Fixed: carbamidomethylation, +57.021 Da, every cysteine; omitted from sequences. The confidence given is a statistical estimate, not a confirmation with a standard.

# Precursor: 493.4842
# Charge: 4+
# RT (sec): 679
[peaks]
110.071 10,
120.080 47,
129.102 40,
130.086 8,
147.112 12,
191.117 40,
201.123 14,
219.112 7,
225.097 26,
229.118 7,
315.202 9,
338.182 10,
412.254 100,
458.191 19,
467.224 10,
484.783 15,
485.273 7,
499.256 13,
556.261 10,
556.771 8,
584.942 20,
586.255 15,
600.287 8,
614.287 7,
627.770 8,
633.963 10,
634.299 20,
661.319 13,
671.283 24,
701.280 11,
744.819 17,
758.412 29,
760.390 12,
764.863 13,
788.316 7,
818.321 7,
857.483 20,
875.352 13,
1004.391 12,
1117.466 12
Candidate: AFSHLESSDGEAGRDPPAK
Estimated confidence: 99%
Elemental formula: C83H127N25O31
Theoretical neutral mass: 1969.9130 Da
Mass error: -2.7 ppm
Share of listed intensity explained: 62%
Cleavages seen: 9 of 18
Organism: Homo sapiens
Measured neutral mass: 1969.908 Da
Peptide ends: one end was not made by the enzyme
Ions assigned:
110.07	immonium H
120.08	immonium F
129.10	y1-18
130.09	y1-17
147.11	y1
191.12	a2
201.12	y2-17
219.11	b2
225.10	int(SH)
315.20	y3
338.18	int(SHL)
412.25	y4
467.22	int(SHLE)
499.26	y10^2
556.77	y11^2
584.94	y17^3
600.29	y12^2
633.96	y18^3
634.30	y18^3 M+1
764.86	y15^2

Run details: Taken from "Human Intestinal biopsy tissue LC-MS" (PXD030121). Sample origin: Homo sapiens. The sample: material: colon biopsy tissue; clinical group: severe ulcerative colitis; treatment: none (no infliximab history). The digest was prepared with trypsin. Instrument: Orbitrap Exploris 480; fragmentation: HCD.